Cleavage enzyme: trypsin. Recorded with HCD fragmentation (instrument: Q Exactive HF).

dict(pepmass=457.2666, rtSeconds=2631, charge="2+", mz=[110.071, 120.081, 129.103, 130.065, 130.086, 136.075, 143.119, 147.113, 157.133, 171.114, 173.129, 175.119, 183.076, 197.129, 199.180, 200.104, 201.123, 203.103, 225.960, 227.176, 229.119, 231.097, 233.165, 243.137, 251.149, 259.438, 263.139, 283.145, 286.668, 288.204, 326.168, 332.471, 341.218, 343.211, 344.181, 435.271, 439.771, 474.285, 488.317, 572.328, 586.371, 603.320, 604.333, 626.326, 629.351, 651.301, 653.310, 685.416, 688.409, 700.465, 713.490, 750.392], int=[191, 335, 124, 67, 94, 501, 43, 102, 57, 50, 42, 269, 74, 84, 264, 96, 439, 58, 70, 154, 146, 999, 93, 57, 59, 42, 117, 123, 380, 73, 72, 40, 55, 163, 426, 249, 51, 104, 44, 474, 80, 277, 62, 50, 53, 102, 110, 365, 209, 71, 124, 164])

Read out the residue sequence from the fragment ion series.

A neutral mass of 912.519 Da follows from the precursor at m/z 457.2666 with charge 2+.

The y ladder begins at 19.018 (water plus a proton) and is read from the C-terminus:
y1 175.119: +156.101 = R
y2 288.204: +113.085 = L/I
y3 435.271: +147.067 = F
y4 572.328: +137.057 = H
y5 685.416: +113.088 = L/I
Delta (MH+ - last y): 228.11 = maybe D + L/I, or E + V, or M + P; order not shown

The b series is read from the N-terminus and starts from a proton (1.007):
b2 229.119: +228.112 = maybe D + L/I, or E + V, or M + P; order not shown
b 626.326: +397.207 = an unassigned stretch
Delta (MH+ - H2O - last b): 269.19 = maybe L/I + R; order not shown

From these steps alone: [228.112 Da]LHFLR. L = Leu or Ile.

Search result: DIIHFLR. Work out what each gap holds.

DI weighs 228.111, for the gap of 228.112.
The whole peptide comes to 912.518 Da, against 912.519 measured.

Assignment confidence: 95%
Ion assignments: 110.071: Imm-H, 120.081: Imm-F, 175.119: y1, 201.123: a2, 229.119: b2, 286.668: y4^2, 288.204: y2, 343.211: y5^2, 435.271: y3, 572.328: y4, 626.326: b5, 685.416: y5